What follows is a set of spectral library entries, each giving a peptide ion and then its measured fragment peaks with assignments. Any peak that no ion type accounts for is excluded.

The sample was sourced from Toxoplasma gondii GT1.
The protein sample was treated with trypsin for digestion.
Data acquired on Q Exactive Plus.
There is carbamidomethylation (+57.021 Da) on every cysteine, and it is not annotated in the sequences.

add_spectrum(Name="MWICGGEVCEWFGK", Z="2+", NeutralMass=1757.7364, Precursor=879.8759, ms2={290.131: (100, "a2"), 318.126: (81, "b2"), 1328.535: (29, "y11"), 826.350: (27, "y6"), 1168.510: (24, "y10"), 537.276: (19, "y4"), 204.133: (12, "y2"), 351.203: (11, "y3"), 1442.620: (10, "y12 iso1"), 1441.614: (10, "y12"), 129.102: (8, "y1-18"), 431.210: (8, "b3"), 666.322: (6, "y5"), 476.155: (5, "internal-CEW"), 159.090: (5, "imm W")})
Confidence in the match: 0.99